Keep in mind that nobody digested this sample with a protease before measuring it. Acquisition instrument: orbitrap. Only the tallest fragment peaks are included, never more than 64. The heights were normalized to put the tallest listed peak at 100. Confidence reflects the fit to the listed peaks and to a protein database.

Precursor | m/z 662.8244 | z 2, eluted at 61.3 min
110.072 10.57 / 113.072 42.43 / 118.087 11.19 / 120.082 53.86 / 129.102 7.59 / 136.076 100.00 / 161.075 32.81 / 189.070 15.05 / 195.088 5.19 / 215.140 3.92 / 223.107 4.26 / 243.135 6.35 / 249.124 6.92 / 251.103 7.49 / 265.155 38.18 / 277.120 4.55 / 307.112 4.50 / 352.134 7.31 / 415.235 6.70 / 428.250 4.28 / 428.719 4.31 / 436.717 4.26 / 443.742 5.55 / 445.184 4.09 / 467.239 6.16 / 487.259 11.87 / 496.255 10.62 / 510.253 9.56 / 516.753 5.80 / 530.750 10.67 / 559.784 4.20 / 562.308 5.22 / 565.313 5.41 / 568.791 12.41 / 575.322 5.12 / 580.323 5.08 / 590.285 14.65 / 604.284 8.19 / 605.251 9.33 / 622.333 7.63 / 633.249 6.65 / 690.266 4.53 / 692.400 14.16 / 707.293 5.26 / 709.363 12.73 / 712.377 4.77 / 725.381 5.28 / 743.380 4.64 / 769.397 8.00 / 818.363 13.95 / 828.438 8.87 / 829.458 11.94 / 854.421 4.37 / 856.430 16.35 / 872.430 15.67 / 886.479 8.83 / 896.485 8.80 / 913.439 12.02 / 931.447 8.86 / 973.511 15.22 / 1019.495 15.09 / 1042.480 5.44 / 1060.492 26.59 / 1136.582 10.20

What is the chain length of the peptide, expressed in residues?
Peptide length = 12 residues.

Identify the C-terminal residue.
V, valine.

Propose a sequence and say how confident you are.
GMYSGHGKLEFV
Assignment confidence: near certain, 99%

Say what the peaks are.
imm. H 110.07 | y1 118.09 | imm. F 120.08 | imm. Y 136.08 | a2 161.08 | b2 189.07 | GH internal 195.09 | LE-CO internal 215.14 | YS-CO internal 223.11 | LE internal 243.14 | EF-CO internal 249.12 | YS internal 251.10 | y2 265.16 | EF internal 277.12 | b3 352.13 | y7^2 415.24 | GKLE internal 428.25 | y8^2 443.74 | YSGH internal 445.18 | y9^2 487.26 | b10^2 530.75 | y10-H2O^2 559.78 | y10^2 568.79 | b11^2 604.28 | a6 605.25 | b6 633.25 | b7 690.27 | y6 692.40 | b8 818.36 | y7 829.46 | y8 886.48 | b9-H2O 913.44 | b9 931.45 | y9 973.51 | b10-H2O 1042.48 | b10 1060.49 | y10 1136.58

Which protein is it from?
BMP and activin membrane-bound inhibitor homolog (BAMBI, Q13145), residues 249 to 260.

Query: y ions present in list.
y1, y2, y6, y7, y8, y9 and y10.